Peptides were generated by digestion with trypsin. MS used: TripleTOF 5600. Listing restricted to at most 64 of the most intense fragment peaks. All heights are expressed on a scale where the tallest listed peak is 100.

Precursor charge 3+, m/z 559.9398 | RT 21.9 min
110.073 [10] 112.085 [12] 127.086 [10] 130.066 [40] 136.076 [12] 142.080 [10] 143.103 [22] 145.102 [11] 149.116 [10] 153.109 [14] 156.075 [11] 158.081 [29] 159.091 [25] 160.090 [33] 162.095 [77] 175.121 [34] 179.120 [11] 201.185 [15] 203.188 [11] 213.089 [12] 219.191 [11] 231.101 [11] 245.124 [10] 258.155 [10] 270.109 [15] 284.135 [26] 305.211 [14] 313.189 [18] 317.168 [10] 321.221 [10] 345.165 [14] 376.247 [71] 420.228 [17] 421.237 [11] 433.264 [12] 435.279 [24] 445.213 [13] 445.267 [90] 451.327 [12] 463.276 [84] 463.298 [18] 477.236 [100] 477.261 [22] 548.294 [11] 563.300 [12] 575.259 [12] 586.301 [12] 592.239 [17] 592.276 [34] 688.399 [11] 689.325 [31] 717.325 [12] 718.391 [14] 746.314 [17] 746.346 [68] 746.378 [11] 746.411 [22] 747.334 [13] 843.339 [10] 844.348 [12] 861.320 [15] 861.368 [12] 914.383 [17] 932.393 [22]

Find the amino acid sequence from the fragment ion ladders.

The precursor appears at m/z 559.9398 with charge 3+; its neutral mass is 1676.798 Da.

In the y series, reading runs from the C-terminus and begins at water plus a proton (19.018):
y1 175.121: +156.103 = R
y(n) 420.228: +245.107 = residues left unassigned
y(n) 477.236: +57.008 = G
y(n) 592.276: +115.040 = D
y(n) 689.325: +97.049 = P
y(n) 746.346: +57.021 = G
y(n) 861.368: +115.022 = D
y(n) 932.393: +71.025 = A
Interval from the last y ion to the full peptide (MH+): 745.41 = residues left unassigned

b series, reading in from the N-terminus, initial value a proton (1.007):
b1 376.247: +375.240 = A with the terminal +304.21
b2 463.276: +87.029 = S
b4 746.411: +283.135 = a mass that would fit P + W

Result: [iTRAQ8plex]-AS<gap 283.135>ADGPDG<gap 245.107>R, incomplete where a mass is shown.

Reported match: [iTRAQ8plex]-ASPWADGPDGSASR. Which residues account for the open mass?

PW weighs 283.132, for the gap of 283.135.
SAS weighs 245.101, for the gap of 245.107.
Total: 1676.806 Da calculated, 1676.798 Da from the precursor.

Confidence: 99%
Identified fragments: 175.121 (y1), 420.228 (y4), 477.236 (y5), 592.276 (y6), 689.325 (y7), 345.165 (y7^2), 746.346 (y8), 861.368 (y9), 932.393 (y10), 376.247 (b1), 463.276 (b2), 746.411 (b4), 245.124 (y2-NH3), 844.348 (y9-NH3), 914.383 (y10-H2O), 445.267 (b2-H2O), 435.279 (a2), 270.109 (internal-DGP), 159.091 (imm W), 305.211 (whole tag)